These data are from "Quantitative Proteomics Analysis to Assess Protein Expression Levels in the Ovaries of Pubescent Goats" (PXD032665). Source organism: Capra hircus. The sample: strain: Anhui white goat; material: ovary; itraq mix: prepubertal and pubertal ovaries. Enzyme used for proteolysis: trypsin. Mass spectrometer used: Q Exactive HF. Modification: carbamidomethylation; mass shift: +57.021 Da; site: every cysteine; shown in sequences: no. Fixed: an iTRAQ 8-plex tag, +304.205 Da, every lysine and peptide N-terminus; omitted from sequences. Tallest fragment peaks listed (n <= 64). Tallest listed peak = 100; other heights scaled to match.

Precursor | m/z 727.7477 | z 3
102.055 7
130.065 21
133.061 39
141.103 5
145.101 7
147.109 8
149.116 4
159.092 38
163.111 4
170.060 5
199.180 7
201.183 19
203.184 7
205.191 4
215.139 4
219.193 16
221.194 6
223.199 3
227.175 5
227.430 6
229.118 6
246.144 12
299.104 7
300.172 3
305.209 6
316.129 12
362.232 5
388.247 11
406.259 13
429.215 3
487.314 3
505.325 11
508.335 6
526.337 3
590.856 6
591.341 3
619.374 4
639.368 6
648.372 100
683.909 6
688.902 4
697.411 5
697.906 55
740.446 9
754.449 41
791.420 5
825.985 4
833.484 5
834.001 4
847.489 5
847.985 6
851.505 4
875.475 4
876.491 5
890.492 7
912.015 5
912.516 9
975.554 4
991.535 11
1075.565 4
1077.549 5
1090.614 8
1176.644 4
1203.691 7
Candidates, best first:
1. TVGGKEDVIWELLN, very high, 99%
Chemical formula: C85[13C]14H161N23[15N]2O29; Theoretical neutral mass: 2180.2302 Da; Precursor mass error: -4.1 ppm; Intensity explained: 62%; Bond coverage: 12 of 13; Observed mass: 2180.221 Da; Cleavage: one end was not made by the enzyme; Residues whose order the peaks leave open: none
Interpreted peaks: b7++ at 648.37, b8++ at 697.91, b9++ at 754.45, y1 at 133.06, Imm-W at 159.09, b1 at 406.26, internal-WE at 316.13, y2 at 246.14, b2 at 505.33, b11++ iso1 at 912.52, internal-LL-CO at 199.18, Imm-E at 102.06, b10++ iso1 at 847.99, y2-NH3 at 229.12, intact tag at 305.21, b7-H2O++ at 639.37, b6++ at 590.86, b10++ at 847.49, b11++ at 912.02, internal-LL at 227.18, b8-H2O++ at 688.90, b4 at 619.37, internal-IWE at 429.22, b5++ at 526.34, b2-H2O at 487.31, internal-IW at 300.17